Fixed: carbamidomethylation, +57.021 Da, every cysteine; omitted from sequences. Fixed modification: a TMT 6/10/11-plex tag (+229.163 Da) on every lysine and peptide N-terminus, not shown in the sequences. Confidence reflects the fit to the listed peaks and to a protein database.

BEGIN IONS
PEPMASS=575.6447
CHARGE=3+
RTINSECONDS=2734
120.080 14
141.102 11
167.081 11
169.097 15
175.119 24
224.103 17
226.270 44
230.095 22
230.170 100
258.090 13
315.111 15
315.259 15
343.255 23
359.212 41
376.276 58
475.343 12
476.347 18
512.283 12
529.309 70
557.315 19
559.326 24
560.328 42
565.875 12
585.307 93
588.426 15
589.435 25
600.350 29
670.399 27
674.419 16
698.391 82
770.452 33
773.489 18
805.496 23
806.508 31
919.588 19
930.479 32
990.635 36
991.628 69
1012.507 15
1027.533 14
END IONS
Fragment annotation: 175.12 is y1; 529.31 is y5; 600.35 is y6; 770.45 is y8; 930.48 is y9; 1027.53 is y10; 359.21 is b1; 585.31 is b3; 698.39 is b4; 1012.51 is b7; 512.28 is y5-NH3; 557.32 is a3; 670.40 is a4; 315.11 is int PCG; 230.17 is tag ion
Potential peptides: {"EPELPCGLAPAVSR": 0.99}
Calculated mass: 1723.9130 Da | Mass error: -0.4 ppm | Matched intensity: 50% | Backbone bonds with an ion: 9 of 13 | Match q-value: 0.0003 | Precursor neutral mass: 1723.912 Da | Order not shown by the fragments: P2-E3, P10-S13

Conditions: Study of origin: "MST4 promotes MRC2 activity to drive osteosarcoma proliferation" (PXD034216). The biological material was derived from Homo sapiens. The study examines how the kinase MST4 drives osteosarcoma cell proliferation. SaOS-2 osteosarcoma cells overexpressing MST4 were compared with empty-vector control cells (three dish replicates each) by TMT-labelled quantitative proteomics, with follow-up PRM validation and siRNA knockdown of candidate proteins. Digestion protease: trypsin. MS2 spectra: HCD, acquired on Orbitrap Fusion.